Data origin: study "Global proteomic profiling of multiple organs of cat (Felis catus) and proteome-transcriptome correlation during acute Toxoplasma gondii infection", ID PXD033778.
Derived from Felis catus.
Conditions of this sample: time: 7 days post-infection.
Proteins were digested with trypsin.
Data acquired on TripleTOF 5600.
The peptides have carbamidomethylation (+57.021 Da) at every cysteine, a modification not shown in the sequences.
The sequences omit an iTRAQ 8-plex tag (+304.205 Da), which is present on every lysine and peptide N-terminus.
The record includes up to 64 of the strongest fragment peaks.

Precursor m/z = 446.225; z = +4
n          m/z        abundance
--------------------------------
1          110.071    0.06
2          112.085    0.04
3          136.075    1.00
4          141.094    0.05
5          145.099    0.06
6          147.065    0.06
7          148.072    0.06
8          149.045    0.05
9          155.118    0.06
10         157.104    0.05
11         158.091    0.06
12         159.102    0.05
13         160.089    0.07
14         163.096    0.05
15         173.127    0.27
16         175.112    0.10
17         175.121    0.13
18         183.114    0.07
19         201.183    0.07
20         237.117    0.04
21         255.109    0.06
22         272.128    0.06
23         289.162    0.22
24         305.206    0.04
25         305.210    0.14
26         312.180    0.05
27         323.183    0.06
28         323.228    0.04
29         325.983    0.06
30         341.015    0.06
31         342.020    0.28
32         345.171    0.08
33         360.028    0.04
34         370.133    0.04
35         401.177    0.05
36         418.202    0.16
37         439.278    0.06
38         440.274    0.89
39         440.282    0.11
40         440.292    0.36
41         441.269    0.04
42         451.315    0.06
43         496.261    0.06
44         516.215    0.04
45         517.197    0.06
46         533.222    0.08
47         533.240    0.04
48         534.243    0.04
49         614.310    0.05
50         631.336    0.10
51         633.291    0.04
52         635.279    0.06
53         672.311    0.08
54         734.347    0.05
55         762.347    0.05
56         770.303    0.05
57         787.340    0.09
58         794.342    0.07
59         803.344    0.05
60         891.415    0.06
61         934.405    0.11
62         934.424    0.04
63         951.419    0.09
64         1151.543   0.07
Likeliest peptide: YYTVFDRDENR
Confidence: 99%
Theoretical neutral mass: 1780.8687 Da; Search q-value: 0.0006; Protein's organism: Felis catus
Assigned peaks:
y(1) +R 175.121
y(2) +N 289.162
y(3) +E 418.202
y(4) +D 533.240
y(5)²⁺ +R 345.171
y(7) +FD 951.419
y(9) +TV 1151.543
b(2) +YY 631.336
y(1)-NH3 158.091
y(3)-NH3 401.177
y(5)-NH3 672.311
y(6)-NH3 787.340
y(7)-NH3 934.405
a(1) 440.282
imm(Y) 136.075
cleaved tag 305.210